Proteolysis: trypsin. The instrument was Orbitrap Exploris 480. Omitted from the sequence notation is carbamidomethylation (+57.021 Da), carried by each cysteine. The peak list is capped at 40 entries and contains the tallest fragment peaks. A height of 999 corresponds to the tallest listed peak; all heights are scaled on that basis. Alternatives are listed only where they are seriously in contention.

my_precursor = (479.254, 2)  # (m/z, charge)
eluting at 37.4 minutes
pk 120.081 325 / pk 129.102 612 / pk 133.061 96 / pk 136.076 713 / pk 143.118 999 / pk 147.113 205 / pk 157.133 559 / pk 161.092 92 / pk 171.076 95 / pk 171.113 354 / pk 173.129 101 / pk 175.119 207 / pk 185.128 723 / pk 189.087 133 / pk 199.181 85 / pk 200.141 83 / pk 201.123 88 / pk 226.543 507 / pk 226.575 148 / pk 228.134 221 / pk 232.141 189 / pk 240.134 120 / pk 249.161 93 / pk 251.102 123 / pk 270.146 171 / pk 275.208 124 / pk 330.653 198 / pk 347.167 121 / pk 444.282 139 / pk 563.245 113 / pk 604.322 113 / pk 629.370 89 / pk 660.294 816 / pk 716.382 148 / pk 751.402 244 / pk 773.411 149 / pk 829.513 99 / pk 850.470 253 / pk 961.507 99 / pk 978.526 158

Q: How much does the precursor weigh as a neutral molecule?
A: 956.493 Da, from (m/z − 1.00728) × 2.

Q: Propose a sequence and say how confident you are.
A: IAIPTDDGR (confidence 99%)

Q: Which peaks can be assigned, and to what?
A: 157.133 (a2), 175.119 (y1), 185.128 (b2), 232.141 (y2), 330.653 (y6++), 347.167 (y3), 563.245 (y5), 660.294 (y6)

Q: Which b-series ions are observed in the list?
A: b2.